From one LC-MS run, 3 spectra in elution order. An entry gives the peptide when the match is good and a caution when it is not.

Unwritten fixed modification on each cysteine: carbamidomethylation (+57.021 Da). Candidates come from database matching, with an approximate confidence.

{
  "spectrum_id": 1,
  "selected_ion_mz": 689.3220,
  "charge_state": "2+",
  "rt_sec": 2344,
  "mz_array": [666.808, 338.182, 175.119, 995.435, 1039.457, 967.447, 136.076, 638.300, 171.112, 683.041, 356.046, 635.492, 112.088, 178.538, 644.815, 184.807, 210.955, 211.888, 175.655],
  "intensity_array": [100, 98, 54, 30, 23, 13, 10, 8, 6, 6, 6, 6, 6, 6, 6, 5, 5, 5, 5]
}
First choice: TMMEDFRKYR as its M+1 isotope (low)
Peaks accounted for:
- y1, 175.119
- y2, 338.182
- y9++, 638.300
- b8, 1039.457
- R-NH3 immonium, 112.088
- Y immonium, 136.076

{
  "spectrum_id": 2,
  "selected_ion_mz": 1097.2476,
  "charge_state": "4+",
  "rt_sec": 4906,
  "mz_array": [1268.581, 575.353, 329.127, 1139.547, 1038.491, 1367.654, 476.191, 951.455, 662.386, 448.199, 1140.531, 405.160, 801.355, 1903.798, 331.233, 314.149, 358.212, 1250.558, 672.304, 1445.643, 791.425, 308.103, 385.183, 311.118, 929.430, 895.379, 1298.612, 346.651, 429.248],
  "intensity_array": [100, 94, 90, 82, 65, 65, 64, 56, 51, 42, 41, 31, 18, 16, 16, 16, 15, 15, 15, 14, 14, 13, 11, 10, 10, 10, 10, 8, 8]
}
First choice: APCFPVESKEEEEQIEGEKATGEENAQVETSCESPFLAK as its M+2 isotope (low); APCFPVESKEEEEQIEGEKATGEEN[Deamidated]AQVETSCESPFLAK as its M+1 isotope (very low); APCFPVESKEEEEQ[Deamidated]IEGEKATGEENAQVETSCESPFLAK as its M+1 isotope (very low)
Peaks accounted for under the best match:
- y3, 331.233
- y5, 575.353
- y6, 662.386
- y7, 791.425
- y8, 951.455
- y9, 1038.491
- y10, 1139.547
- y11, 1268.581
- y12, 1367.654
- b3, 329.127
- b4, 476.191
- b6, 672.304
- b7, 801.355
- y11-H2O, 1250.558
- b3-H2O, 311.118
- a4, 448.199
- int(CF), 308.103
- int(PFL), 358.212
- int(PCF), 405.160
- int(PFLA), 429.248

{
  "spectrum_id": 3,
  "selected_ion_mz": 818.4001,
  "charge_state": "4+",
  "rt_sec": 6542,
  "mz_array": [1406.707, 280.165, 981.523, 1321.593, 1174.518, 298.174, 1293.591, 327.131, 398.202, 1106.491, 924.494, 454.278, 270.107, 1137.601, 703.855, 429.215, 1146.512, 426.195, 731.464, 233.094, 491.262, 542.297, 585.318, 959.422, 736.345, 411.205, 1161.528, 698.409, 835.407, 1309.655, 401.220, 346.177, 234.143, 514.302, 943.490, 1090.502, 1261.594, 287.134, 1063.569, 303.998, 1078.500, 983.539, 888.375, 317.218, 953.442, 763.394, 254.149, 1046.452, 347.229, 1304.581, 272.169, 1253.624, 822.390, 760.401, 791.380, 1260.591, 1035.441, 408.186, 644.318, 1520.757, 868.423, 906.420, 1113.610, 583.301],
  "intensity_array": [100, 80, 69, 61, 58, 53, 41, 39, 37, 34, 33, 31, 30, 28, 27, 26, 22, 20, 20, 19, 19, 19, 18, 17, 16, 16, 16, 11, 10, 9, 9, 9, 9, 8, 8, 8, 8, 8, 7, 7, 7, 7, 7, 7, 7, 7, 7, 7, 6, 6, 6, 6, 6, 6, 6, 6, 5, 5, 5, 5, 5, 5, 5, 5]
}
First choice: SQAEDMRVEGAFPVTMLPGDGVGPELMHAVK as its M+2 isotope (fairly high)
Modifications: none
Peaks accounted for:
- y3, 317.218
- y4, 454.278
- y5, 585.318
- y6, 698.409
- y8, 924.494
- y9, 981.523
- y9++, 491.262
- y11, 1137.601
- y13, 1309.655
- y14, 1406.707
- y14++, 703.855
- y15++, 760.401
- b3, 287.134
- b9, 1046.452
- b11, 1174.518
- b12, 1321.593
- y10-NH3, 1063.569
- b3-NH3, 270.107
- a11, 1146.512
- a12, 1293.591
- int(TM), 233.094
- int(VGP), 254.149
- int(PVT-H2O), 280.165
- int(PVT), 298.174
- int(PGDG), 327.131
- int(TML), 346.177
- int(PGDGV), 426.195
- int(PVTM), 429.215
- int(PVTML), 542.297

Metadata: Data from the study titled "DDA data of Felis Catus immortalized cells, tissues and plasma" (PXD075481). Material from Felis catus was analysed. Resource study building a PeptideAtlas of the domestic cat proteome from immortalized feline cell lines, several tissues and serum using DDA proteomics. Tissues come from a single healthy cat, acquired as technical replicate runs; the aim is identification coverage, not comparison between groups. The protease used was trypsin. MS2 spectra: HCD, acquired on Q Exactive HF.